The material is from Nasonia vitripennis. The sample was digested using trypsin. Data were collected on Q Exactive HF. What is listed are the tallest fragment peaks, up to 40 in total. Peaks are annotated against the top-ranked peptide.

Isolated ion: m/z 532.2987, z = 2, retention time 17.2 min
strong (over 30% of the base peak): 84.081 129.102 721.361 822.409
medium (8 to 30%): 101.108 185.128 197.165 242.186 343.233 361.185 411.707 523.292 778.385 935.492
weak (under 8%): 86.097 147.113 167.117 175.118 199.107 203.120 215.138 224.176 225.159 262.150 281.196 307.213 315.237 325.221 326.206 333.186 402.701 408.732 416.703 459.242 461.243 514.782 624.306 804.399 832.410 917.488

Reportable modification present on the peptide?
Modifications to report: none.

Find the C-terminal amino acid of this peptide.
Arginine, R.

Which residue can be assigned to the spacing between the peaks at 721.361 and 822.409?
The gap comes to 101.048. The residue that fits is threonine (T), residue mass 101.048.

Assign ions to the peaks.
y1+ 175.118
y2+ 262.150
y3+ 333.186
y4+ 461.243
y5+ 624.306
y6+ 721.361
y6++ 361.185
y7+ 822.409
y7++ 411.707
y8+ 935.492
b2+ 242.186
b3+ 343.233
y7-H2O+ 804.399
y7-H2O++ 402.701
y8-H2O+ 917.488
y8-H2O++ 459.242
b2-H2O+ 224.176
b2-NH3+ 225.159
b3-H2O+ 325.221
b3-NH3+ 326.206
a1+ 101.108
a3+ 315.237
parent-H2O++ 523.292
internal TP 199.107
internal LT 215.138
Imm-K-NH3 84.081
Imm-L/I 86.097

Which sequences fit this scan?
KLTPYQASR
Posterior probability: 0.99

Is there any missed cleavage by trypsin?
No cut occurred after K1, so the count is 1.

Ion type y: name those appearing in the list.
y1, y2, y3, y4, y5, y6, y7 and y8.